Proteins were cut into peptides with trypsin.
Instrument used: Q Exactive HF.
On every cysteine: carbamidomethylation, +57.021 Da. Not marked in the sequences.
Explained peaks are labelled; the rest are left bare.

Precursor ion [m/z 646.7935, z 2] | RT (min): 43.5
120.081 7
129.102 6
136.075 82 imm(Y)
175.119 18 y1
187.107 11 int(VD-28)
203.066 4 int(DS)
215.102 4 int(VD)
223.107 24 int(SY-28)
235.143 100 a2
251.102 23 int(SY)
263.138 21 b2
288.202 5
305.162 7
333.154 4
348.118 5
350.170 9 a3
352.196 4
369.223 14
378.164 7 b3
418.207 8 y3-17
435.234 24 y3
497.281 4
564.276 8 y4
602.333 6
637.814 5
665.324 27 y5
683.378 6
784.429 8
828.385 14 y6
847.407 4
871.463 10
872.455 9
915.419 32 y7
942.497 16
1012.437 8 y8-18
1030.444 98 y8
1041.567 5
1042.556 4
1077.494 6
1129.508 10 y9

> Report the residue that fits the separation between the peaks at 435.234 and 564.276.
The interval measures 129.042 and matches glutamine (Q) with deamidation, residue mass 129.043.

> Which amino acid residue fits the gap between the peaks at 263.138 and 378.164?
It works out to 115.026, which fits aspartate (D) (residue mass 115.027).

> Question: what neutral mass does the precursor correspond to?
1291.572 Da = 2 × (m/z − 1.00728).

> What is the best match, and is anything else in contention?
  YVDSYTQ[Deamidated]PYR, 0.99

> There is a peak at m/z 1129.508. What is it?
m/z 1129.508 is labelled y9, which refers to the last 9 residues (VDSYTQPYR), charge 1+.

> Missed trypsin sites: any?
There are none.

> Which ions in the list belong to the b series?
b2 and b3.